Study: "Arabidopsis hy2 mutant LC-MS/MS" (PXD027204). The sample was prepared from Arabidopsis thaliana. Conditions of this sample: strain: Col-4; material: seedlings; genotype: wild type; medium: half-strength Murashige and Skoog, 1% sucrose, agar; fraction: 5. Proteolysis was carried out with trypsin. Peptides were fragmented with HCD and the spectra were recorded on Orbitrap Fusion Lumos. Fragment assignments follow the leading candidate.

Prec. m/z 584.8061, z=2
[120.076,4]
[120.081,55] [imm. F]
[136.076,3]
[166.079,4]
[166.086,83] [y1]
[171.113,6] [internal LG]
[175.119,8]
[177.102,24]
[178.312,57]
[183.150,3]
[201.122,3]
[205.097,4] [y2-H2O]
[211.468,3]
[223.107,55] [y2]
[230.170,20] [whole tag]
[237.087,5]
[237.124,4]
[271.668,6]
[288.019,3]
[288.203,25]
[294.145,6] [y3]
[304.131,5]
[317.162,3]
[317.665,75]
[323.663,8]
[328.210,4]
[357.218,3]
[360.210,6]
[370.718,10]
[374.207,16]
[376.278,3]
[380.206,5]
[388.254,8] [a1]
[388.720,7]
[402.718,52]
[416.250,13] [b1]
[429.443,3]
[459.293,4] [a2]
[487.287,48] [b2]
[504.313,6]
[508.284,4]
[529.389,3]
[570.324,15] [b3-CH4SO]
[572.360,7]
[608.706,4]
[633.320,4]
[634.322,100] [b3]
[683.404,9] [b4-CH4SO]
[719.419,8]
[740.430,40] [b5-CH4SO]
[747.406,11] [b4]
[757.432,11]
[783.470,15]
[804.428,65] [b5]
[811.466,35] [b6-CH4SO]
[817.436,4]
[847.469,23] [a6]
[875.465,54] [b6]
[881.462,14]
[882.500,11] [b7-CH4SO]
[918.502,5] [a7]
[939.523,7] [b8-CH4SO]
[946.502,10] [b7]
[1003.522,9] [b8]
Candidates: {"[TMT6plex]-WAM[Oxidation]LGAAGF": 0.99}
Modifications: a TMT 6/10/11-plex tag on the N-terminus and oxidation on M3
Chemical formula: C52[13C]4H82N11[15N]O13S
Calculated monoisotopic mass: 1167.5950 Da
Precursor mass error: +2.3 ppm
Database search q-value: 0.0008
Peptide ends: one end was not made by the enzyme